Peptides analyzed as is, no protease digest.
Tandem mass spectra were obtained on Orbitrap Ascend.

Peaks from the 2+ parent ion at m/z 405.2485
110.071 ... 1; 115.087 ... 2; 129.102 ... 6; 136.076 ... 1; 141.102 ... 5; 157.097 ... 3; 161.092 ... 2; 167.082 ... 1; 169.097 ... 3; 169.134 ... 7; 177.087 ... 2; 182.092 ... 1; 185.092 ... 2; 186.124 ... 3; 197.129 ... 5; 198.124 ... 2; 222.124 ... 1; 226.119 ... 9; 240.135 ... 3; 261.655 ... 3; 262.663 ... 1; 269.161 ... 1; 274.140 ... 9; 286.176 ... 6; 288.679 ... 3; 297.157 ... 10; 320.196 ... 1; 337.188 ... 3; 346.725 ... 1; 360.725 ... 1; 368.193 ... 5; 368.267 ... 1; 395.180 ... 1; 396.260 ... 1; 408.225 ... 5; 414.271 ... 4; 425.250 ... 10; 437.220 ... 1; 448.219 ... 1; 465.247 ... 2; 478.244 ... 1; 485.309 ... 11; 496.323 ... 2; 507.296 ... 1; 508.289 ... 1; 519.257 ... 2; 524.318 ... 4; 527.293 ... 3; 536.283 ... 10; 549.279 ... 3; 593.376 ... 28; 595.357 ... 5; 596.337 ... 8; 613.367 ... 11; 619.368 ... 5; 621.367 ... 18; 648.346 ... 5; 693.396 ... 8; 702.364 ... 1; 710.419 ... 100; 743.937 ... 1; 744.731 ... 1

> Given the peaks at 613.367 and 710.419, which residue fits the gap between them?
The gap is 97.052, which matches proline (P), residue mass 97.053.

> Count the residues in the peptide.
It contains 8 residues.

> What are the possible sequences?
1. VPQAKPVA: confident, 99%

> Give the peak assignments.
286.18	y3
414.27	y4
485.31	y5
613.37	y6
710.42	y7
197.13	b2
524.32	b5
262.66	b5++
621.37	b6
360.73	b7++
396.26	y4-H2O
596.34	y6-NH3
693.40	y7-NH3
507.30	b5-NH3
169.13	a2
496.32	a5
593.38	a6
198.12	int(PQ-CO)
226.12	int(PQ)
297.16	int(PQA)
425.25	int(PQAK)

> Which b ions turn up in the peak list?
b2, b5, b6 and b7.

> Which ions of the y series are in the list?
y3, y4, y5, y6 and y7.